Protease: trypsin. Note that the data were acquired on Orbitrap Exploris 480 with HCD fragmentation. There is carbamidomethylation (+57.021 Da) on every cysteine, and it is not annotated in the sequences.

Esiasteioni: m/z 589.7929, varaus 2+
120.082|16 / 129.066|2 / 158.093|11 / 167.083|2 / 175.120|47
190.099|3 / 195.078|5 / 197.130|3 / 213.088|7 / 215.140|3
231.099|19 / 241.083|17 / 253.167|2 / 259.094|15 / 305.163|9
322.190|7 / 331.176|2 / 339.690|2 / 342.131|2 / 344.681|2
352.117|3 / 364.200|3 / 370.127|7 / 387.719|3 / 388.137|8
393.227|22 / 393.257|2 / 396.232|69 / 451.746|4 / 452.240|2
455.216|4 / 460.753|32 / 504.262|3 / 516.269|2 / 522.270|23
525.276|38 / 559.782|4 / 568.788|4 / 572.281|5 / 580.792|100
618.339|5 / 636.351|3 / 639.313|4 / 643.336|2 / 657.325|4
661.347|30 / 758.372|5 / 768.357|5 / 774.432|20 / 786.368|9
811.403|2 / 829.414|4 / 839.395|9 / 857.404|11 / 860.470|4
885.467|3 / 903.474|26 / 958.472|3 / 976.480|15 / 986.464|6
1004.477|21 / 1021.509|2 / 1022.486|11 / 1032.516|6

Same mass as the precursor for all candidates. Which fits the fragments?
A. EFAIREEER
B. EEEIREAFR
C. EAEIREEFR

Option B.

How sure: 99%
Identified fragments: imm F (120.082) | y1-NH3 (158.093) | y1 (175.120) | a2 (231.099) | b2-H2O (241.083) | b2 (259.094) | y2-NH3 (305.163) | y2 (322.190) | y5-NH3++ (331.176) | y5++ (339.690) | b3-H2O (370.127) | y6-NH3++ (387.719) | b3 (388.137) | y3 (393.227) | y6++ (396.232) | y7-H2O++ (451.746) | y7-NH3++ (452.240) | y7++ (460.753) | y4-H2O (504.262) | y8-H2O++ (516.269) | y4 (522.270) | y8++ (525.276) | precursor-H2O++ (580.792) | b5-H2O (639.313) | b5 (657.325) | y5-NH3 (661.347) | a6 (758.372) | b6-H2O (768.357) | y6-NH3 (774.432) | b6 (786.368) | a7 (829.414) | b7-H2O (839.395) | b7 (857.404) | y7-NH3 (903.474) | a8 (976.480) | b8-H2O (986.464) | b8 (1004.477) | y8-NH3 (1032.516)